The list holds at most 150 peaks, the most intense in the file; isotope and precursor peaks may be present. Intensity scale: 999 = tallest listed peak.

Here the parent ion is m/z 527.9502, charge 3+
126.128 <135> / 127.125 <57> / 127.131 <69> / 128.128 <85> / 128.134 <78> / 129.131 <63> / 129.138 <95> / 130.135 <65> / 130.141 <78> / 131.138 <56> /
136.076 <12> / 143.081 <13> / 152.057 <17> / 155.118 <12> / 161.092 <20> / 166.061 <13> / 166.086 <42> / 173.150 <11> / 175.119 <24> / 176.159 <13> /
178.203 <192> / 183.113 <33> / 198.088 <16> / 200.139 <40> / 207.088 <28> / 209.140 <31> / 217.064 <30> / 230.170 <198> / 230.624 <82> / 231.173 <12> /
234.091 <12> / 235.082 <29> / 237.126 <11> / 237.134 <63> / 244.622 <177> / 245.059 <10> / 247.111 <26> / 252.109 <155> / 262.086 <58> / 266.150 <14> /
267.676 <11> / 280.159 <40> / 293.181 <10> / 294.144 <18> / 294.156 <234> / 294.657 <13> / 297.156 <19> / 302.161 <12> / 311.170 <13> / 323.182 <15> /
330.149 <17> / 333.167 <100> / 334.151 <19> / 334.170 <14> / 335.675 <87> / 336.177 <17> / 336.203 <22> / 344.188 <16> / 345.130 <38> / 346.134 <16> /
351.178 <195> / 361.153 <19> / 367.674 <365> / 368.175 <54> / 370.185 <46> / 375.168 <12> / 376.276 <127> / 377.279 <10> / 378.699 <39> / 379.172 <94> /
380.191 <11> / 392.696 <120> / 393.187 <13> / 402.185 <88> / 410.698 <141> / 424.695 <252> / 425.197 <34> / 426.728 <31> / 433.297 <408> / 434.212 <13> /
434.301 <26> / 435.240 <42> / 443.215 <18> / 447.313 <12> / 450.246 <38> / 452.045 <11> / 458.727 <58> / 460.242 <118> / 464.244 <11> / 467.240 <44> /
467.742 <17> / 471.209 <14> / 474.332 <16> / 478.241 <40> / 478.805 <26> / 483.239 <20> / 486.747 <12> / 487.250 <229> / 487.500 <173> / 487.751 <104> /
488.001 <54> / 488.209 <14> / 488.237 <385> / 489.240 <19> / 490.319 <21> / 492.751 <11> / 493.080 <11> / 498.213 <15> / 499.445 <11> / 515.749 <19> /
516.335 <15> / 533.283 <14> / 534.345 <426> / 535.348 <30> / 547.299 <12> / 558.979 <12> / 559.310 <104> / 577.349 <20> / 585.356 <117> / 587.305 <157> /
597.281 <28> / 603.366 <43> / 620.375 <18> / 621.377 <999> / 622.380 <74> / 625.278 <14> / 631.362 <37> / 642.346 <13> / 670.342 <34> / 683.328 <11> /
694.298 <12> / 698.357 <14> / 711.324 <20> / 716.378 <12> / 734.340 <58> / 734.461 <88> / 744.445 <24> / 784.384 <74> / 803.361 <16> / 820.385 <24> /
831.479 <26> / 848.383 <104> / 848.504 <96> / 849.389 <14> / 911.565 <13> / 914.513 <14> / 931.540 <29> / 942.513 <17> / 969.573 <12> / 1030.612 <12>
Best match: HNVHVM(+15.99)NISTGK(+229.16), confident
Mods: oxidation on M6 and a TMT 6/10/11-plex tag on K12
Molecular formula: C64[13C]4H113N20[15N]O20S
Theoretical neutral mass: 1580.8296 Da
Precursor mass error: -0.5 ppm
Share of listed intensity explained: 69%
Backbone bonds with an ion: 10 of 11
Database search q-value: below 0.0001
Source protein: WD repeat-containing protein 13 (Wdr13, Q91V09)
Organism: Mus musculus
Precursor neutral mass: 1580.829 Da
Order taken from the database: H1-N2
Fragment annotation: 126.128 reporter ion | 127.125 reporter ion | 127.131 reporter ion | 128.128 reporter ion | 128.134 reporter ion | 129.131 reporter ion | 129.138 reporter ion | 130.135 reporter ion | 130.141 reporter ion | 131.138 reporter ion | 209.140 int. VH-CO | 230.170 whole tag | 231.173 whole tag isotope | 234.091 int. M(+15.99)N-CO | 235.082 b(2)-NH3 | 237.134 int. VH | 244.622 b(4)++ | 247.111 int. VM(+15.99) | 252.109 b(2) | 262.086 int. M(+15.99)N | 267.676 y(3)++ | 294.156 b(5)++ | 294.657 b(5)++ isotope | 323.182 a(3) | 333.167 b(3)-H2O | 334.151 b(3)-NH3 | 334.170 b(3)-H2O isotope | 336.203 int. VHV | 351.178 b(3) | 361.153 int. VM(+15.99)N | 367.674 b(6)++ | 368.175 b(6)++ isotope | 375.168 int. M(+15.99)NI | 376.276 y(1) | 377.279 y(1) isotope | 424.695 b(7)++ | 425.197 b(7)++ isotope | 433.297 y(2) | 434.301 y(2) isotope | 450.246 int. NVHV | 460.242 a(4) | 471.209 b(4)-NH3 | 483.239 int. VHVM(+15.99) | 488.237 b(4) | 489.240 b(4) isotope | 498.213 int. HVM(+15.99)N | 515.749 b(9)-H2O++ | 516.335 y(3)-H2O | 534.345 y(3) | 535.348 y(3) isotope | 559.310 a(5) | 587.305 b(5) | 603.366 y(4)-H2O | 621.377 y(4) | 622.380 y(4) isotope | 670.342 b(6)-CH4SO | 734.340 b(6) | 734.461 y(5) | 784.384 b(7)-CH4SO | 820.385 a(7) | 831.479 y(6)-NH3 | 848.383 b(7) | 848.504 y(6) | 849.389 b(7) isotope | 931.540 y(7)-CH4SO | 1030.612 y(8)-CH4SO

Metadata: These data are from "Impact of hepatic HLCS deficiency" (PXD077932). Sample from Mus musculus. Conditions of this sample: run type: fraction series; material: liver; genotype: Hlcs floxed; time: 24 h fasted; tmt mix: eGFP-injected control and iCre-injected Hlcs liver knockout; fraction: 20. Peptides were produced with trypsin as the protease. Instrument = Orbitrap Fusion Lumos; fragmentation = HCD.